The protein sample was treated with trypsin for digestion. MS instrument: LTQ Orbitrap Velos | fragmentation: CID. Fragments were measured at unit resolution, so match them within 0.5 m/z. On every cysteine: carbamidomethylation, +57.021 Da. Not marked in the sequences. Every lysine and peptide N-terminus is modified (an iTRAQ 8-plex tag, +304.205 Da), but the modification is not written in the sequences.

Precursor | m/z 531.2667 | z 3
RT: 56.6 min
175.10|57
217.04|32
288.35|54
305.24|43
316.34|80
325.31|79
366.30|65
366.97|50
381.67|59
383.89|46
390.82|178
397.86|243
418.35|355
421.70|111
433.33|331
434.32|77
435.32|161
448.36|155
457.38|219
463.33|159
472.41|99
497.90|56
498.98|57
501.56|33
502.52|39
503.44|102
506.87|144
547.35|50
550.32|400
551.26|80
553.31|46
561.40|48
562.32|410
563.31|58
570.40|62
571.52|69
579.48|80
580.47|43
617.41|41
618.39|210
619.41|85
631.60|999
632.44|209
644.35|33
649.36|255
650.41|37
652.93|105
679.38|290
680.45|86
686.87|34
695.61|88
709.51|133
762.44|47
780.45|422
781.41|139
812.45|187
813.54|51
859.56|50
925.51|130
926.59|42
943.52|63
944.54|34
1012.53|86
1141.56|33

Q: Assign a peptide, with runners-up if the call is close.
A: {"QESYTEDFIR": "high, 99%"}

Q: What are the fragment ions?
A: y1 (175.10) | y2 (288.35) | y6²⁺ (390.82) | y3-NH3 (418.35) | b1 (433.33) | b1 M+1 (434.32) | y3 (435.32) | b5-H2O²⁺ (448.36) | b5²⁺ (457.38) | y7-H2O²⁺ (463.33) | y7²⁺ (472.41) | y8-H2O²⁺ (506.87) | y4 (550.32) | y4 M+1 (551.26) | b2 (562.32) | b2 M+1 (563.31) | b7-H2O²⁺ (570.40) | b7²⁺ (579.48) | b3 (649.36) | b3 M+1 (650.41) | b8²⁺ (652.93) | y5 (679.38) | y5 M+1 (680.45) | b9²⁺ (709.51) | y6-H2O (762.44) | y6 (780.45) | y6 M+1 (781.41) | b4 (812.45) | b4 M+1 (813.54) | y7-H2O (925.51) | y7-H2O M+1 (926.59) | y7 (943.52) | y7 M+1 (944.54) | y8-H2O (1012.53) | y9-H2O (1141.56)

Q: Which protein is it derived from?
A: Small ribosomal subunit protein uS9m (Mrps9, A6INQ7, Rattus norvegicus), residues 66 to 75.